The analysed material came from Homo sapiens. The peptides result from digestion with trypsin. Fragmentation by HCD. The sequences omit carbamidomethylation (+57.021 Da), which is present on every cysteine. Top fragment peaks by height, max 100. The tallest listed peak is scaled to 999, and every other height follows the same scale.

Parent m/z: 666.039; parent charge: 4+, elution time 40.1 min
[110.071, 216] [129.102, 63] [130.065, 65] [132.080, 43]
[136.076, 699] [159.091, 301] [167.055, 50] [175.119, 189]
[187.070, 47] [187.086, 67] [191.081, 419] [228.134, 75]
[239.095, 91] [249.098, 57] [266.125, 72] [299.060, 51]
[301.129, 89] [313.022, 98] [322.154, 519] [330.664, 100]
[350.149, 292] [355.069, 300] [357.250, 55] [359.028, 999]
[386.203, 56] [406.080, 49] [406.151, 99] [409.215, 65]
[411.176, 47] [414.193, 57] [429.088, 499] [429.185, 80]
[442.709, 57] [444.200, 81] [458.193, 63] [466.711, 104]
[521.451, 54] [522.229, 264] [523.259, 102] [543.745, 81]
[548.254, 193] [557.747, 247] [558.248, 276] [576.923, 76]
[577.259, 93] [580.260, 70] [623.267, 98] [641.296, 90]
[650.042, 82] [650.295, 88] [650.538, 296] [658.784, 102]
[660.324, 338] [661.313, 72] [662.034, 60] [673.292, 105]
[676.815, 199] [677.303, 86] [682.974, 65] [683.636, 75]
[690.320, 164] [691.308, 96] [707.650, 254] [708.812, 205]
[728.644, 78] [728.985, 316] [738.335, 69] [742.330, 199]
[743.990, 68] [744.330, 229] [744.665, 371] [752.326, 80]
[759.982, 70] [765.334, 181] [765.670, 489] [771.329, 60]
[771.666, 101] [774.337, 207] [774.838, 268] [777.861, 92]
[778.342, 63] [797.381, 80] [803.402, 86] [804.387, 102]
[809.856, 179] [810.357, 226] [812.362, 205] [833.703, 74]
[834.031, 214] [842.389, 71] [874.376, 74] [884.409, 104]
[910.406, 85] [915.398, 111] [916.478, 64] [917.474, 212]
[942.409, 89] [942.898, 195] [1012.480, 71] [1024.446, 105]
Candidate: YWQHYHQAMAWM(ox)QSHHNAYR
Est. probability: 99%
Calculated mass: 2660.1338 Da
Matched intensity: 47%
Organism: Homo sapiens
Measured neutral mass: 2660.127 Da
Order not shown by the fragments: Y1-W2, A18-Y19
Annotation: H immonium 110.071; Y immonium 136.076; W immonium 159.091; y1 175.119; a2 322.154; y5 2+ 330.664; b2 350.149; y3 409.215; int. QHY 429.185; y7 2+ 442.709; b6 2+ 458.193; b7 2+ 522.229; y4 523.259; y9-CH4SO 2+ 548.254; b8 2+ 557.747; b8 2+ isotope 558.248; y9 2+ 580.260; b9 2+ 623.267; y10-CH4SO 2+ 641.296; prec-CH4SO 4+ 650.042; prec-CH4SO 4+ isotope 650.295; b10 2+ 658.784; y5 660.324; y10 2+ 673.292; y11-CH4SO 2+ 676.815; y16 3+ 682.974; y11 2+ 708.812; y17 3+ 728.644; y12-CH4SO 2+ 742.330; y12-H2O 2+ 765.334; y18 3+ 771.329; y18 3+ isotope 771.666; y12 2+ 774.337; y12 2+ isotope 774.838; b5 778.342; y6 797.381; y13 2+ 809.856; y13 2+ isotope 810.357; y7 884.409; y15-CH4SO 2+ 910.406; b6 915.398; y15 2+ 942.409; y8 1012.480